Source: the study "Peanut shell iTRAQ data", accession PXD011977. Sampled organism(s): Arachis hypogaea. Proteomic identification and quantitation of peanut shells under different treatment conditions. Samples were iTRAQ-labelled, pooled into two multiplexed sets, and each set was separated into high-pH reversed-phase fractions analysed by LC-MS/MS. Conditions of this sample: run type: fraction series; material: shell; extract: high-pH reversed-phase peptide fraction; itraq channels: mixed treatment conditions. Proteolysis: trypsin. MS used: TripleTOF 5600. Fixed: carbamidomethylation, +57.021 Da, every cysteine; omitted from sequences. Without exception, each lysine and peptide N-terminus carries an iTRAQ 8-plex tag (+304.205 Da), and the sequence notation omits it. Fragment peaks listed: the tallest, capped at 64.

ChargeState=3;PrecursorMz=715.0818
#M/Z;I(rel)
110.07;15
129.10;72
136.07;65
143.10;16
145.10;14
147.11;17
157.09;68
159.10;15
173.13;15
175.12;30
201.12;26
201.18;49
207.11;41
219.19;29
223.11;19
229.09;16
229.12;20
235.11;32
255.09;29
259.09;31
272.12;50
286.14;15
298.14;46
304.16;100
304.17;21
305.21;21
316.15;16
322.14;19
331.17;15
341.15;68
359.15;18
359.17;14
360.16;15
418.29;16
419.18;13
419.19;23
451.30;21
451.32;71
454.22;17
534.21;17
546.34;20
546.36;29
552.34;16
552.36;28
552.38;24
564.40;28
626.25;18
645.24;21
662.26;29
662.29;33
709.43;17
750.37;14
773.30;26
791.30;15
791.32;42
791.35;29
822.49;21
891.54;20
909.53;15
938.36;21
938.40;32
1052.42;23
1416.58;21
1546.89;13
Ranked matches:
1) LQYLSLLDNNITK, probability 90%
Chemical formula: C83[13C]14H163N23[15N]2O28
Calculated monoisotopic mass: 2142.2510 Da
Backbone bonds with an ion: 7 of 12
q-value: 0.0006
Precursor neutral mass: 2142.224 Da
Interpreted peaks: 136.07 imm. Y; 305.21 intact tag; 418.29 b1; 451.32 y1; 546.36 b2; 552.36 y2; 709.43 b3; 822.49 b4; 909.53 b5